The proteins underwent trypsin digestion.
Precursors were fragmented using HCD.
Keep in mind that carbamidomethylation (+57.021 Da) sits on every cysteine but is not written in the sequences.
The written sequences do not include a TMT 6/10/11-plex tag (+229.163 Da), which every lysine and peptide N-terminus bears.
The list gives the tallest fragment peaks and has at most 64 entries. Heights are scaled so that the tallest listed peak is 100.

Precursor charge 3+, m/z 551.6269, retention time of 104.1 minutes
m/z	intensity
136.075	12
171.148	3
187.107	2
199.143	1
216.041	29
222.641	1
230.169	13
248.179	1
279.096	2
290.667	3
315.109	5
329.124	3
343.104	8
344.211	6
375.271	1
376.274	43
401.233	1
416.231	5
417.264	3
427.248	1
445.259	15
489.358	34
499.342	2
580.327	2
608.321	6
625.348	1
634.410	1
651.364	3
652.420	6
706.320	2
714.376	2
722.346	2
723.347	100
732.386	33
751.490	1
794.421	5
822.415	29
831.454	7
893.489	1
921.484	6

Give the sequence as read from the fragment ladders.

A precursor at m/z 551.6269 with charge 3+ means a neutral mass of 1651.859 Da.

y ions read from the C-terminal end; the starting point is water plus a proton (19.018):
y1 376.274: +357.256 = K(+229.16)
y2 489.358: +113.084 = L/I
y3 732.386: +243.028 = Y(+79.97)
y4 831.454: +99.068 = V
Delta mass, final y ion to intact peptide (MH+): 821.41 = a gap, not read here

The b series is read from the N-terminus and starts from a proton (1.007):
b1 344.211: +343.204 = N with the terminal +229.16
b2 445.259: +101.048 = T
b3 608.321: +163.062 = Y
b4 723.347: +115.026 = D
b5 822.415: +99.068 = V
b6 921.484: +99.069 = V
Last b ion to whole peptide (MH+, less water): 713.37 = a gap, not read here

matched_peptide = NTYDVVY[Phospho]LK; calculated_mass = 1651.863 Da. Telling L from I takes more than these masses.

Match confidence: confident, 99%
Peak labels:
723.347,b4
376.274,y1
489.358,y2
732.386,y3
216.041,Y(ph) immonium
822.415,b5
445.259,b2
230.169,tag ion
136.075,Y immonium
343.104,int VY[Phospho]
831.454,y4
344.211,b1
921.484,b6
608.321,b3
416.231,y4(2+)
794.421,a5
315.109,int VY[Phospho]-CO
417.264,a2
171.148,int VV-CO
279.096,int YD
580.327,a3
714.376,y3-H2O
706.320,b4-NH3
199.143,int VV
427.248,b2-H2O
893.489,a6